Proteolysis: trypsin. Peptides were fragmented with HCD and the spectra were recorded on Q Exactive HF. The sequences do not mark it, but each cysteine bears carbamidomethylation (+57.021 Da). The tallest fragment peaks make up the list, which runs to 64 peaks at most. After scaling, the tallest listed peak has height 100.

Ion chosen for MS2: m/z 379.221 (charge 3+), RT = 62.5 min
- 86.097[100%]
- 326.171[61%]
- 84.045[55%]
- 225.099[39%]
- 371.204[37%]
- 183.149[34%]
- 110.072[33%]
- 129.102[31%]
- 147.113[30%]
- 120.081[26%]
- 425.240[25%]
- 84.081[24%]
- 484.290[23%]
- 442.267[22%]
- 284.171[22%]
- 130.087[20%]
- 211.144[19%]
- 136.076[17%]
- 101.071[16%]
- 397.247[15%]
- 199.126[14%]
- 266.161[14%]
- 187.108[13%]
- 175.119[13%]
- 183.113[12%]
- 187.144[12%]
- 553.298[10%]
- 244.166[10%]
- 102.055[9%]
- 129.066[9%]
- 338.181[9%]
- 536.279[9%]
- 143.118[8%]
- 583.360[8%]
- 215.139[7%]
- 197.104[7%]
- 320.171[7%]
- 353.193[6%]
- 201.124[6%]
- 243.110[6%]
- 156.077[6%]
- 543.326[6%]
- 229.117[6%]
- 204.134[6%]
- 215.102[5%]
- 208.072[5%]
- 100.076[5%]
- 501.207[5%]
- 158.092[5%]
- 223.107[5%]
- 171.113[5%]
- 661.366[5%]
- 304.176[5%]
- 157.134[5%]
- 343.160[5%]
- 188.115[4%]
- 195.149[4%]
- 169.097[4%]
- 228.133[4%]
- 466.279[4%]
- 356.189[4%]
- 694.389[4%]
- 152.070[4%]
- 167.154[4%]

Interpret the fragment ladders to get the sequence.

The neutral mass calculated from the precursor m/z 379.221 and charge 3+ is 1134.641 Da.

Reading the y ions from the C-terminus, with water plus a proton (19.018) as the start:
y1 147.113: +128.095 = K
y2 284.171: +137.058 = H
y3 371.204: +87.033 = S
y4 484.290: +113.086 = L/I
y5 583.360: +99.070 = V
Interval from the last y ion to the full peptide (MH+): 552.29 = residues left unassigned

b ions read from the N-terminal end; the starting point is a proton (1.007):
b2 211.144: +210.137 = a gap, perhaps L/I + P
b3 326.171: +115.027 = D
b4 425.240: +99.069 = V
b5 553.298: +128.058 = Q

So far the sequence reads <210.137>DVQVLSHK, with masses in place of the unread parts. L = Leu or Ile.

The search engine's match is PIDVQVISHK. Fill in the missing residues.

PI accounts for the 210.137 gap (calc. 210.137).
Total: 1134.640 Da calculated, 1134.641 Da from the precursor.

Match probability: 99%
Explained peaks: 84.045: immonium Q-NH3 | 84.081: immonium K-NH3 | 86.097: immonium L/I | 101.071: immonium Q | 110.072: immonium H | 129.102: y1-H2O | 130.087: y1-NH3 | 147.113: y1 | 183.113: int IS-H2O | 183.149: a2 | 187.108: int DV-CO | 197.104: int SH-CO | 201.124: int IS | 211.144: b2 | 215.102: int DV | 225.099: int SH | 228.133: int VQ | 229.117: int ID | 266.161: y2-H2O | 284.171: y2 | 320.171: int ISH-H2O | 326.171: b3 | 338.181: int ISH | 343.160: int DVQ | 353.193: y3-H2O | 371.204: y3 | 397.247: a4 | 425.240: b4 | 466.279: y4-H2O | 484.290: y4 | 553.298: b5 | 583.360: y5 | 694.389: y6-NH3